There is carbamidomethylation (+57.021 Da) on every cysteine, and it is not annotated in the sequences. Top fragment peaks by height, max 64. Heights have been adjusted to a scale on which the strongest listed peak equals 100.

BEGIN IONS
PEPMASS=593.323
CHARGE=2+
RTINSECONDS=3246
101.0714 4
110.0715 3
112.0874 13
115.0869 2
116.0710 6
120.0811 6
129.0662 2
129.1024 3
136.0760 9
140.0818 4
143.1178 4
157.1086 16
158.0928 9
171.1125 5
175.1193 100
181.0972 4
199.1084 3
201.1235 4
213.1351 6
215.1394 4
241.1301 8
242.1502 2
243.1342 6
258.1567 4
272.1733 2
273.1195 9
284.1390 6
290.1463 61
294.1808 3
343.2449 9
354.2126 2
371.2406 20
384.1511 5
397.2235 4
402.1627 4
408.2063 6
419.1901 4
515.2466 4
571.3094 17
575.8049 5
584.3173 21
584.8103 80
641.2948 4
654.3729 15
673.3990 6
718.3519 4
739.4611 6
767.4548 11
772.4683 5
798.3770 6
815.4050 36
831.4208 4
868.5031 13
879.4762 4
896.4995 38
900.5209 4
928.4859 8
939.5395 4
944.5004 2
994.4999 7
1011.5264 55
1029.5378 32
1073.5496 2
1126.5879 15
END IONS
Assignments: 175.1193 (y1) | 584.8103 (p-NH3++) | 290.1463 (y2) | 1011.5264 (b8) | 896.4995 (b7) | 815.4050 (y6) | 1029.5378 (y8) | 584.3173 (p-H2O++) | 371.2406 (b3) | 157.1086 (y1-H2O) | 654.3729 (b5) | 868.5031 (a7) | 112.0874 (immonium R-NH3) | 767.4548 (b6) | 343.2449 (a3) | 273.1195 (y2-NH3) | 158.0928 (y1-NH3) | 928.4859 (y7) | 241.1301 (b2-NH3) | 994.4999 (b8-NH3) | 408.2063 (y6++) | 284.1390 (int(PW)) | 243.1342 (int(LE)) | 798.3770 (y6-NH3) | 739.4611 (a6) | 397.2235 (int(IPW)) | 258.1567 (b2) | 641.2948 (int(PWLED)) | 402.1627 (y3-NH3) | 419.1901 (y3) | 879.4762 (b7-NH3) | 215.1394 (int(TI)) | 718.3519 (y5) | 515.2466 (y4-NH3) | 354.2126 (b3-NH3)
Hits:
1. RTIPWLEDR | more likely than not
2. RTIPWLEN[Deamidated]R | less likely
Another sequence also explains some of the peaks.

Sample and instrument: Organism: Homo sapiens. Conditions of this sample: material: kidney tissue; method: LC-MS/MS, Q Exactive HF. Digested with trypsin. These are HCD spectra.